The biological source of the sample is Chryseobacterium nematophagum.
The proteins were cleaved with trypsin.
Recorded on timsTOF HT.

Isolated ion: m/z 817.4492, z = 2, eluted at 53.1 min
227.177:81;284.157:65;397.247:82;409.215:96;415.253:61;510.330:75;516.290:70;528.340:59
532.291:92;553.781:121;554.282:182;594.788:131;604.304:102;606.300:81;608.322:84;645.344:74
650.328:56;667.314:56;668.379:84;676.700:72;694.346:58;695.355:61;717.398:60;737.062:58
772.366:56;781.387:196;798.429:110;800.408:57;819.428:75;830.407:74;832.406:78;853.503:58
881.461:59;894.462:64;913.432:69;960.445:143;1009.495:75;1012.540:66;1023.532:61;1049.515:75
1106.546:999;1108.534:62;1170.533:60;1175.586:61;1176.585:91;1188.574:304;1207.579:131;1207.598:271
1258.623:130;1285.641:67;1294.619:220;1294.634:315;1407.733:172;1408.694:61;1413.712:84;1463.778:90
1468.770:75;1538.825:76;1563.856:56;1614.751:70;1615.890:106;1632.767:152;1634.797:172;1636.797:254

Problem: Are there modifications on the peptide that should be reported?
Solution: The answer is no.

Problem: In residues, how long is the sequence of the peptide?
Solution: Number of residues: 15.

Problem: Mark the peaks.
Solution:
409.215 → y3 +FSR
694.346 → y6 +GDI
781.387 → y7 +S
894.462 → y8 +I
1009.495 → y9 +D
1106.546 → y10 +P
553.781 → y10++
1207.598 → y11 +T
604.304 → y11++
1294.634 → y12 +S
1407.733 → y13 +I
227.177 → b2 +IL
528.340 → b5 +IST
853.503 → b8 +PDI
695.355 → y13-H2O++
510.330 → b5-H2O
415.253 → int(LIST)

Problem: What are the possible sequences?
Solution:
* ILISTPDISGDIFSR	99%

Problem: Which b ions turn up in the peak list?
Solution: b2, b5 and b8.

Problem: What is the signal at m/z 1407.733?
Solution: m/z 1407.733 is y13: the last 13 residues (ISTPDISGDIFSR), charge 1+.

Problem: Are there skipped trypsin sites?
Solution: None.